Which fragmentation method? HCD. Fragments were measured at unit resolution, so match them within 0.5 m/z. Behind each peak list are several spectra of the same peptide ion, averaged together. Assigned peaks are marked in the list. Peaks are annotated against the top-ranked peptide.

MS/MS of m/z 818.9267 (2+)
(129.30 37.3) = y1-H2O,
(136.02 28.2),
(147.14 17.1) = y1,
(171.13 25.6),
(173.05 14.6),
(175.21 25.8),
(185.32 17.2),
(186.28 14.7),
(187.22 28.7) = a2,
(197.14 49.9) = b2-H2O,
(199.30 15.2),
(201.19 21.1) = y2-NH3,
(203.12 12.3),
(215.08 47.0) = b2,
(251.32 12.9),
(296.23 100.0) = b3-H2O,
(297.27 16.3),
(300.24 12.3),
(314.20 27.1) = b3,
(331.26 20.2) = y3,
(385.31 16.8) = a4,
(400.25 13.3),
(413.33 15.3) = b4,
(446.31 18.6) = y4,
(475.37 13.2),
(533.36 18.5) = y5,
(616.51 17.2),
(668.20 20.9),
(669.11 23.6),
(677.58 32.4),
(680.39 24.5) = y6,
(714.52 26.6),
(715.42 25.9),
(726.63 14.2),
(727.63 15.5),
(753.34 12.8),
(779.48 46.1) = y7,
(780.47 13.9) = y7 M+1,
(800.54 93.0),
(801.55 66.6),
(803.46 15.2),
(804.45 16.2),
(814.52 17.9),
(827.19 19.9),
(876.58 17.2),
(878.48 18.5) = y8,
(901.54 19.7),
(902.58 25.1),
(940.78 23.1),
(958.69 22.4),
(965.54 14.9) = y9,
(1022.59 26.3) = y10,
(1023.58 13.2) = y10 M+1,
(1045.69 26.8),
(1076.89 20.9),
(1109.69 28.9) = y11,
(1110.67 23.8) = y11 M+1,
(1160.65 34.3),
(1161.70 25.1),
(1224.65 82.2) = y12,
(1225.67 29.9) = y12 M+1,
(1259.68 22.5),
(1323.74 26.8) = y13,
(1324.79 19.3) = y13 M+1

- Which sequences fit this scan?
  LTVVDSGSVVM(ox)SDLAK
Assignment confidence: 0.99
Lower-ranked matches: -

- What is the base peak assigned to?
  That peak, m/z 296.23, is b3-H2O: the first 3 residues (LTV), charge 1+ after loss of water.

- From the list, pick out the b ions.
  b2, b3 and b4.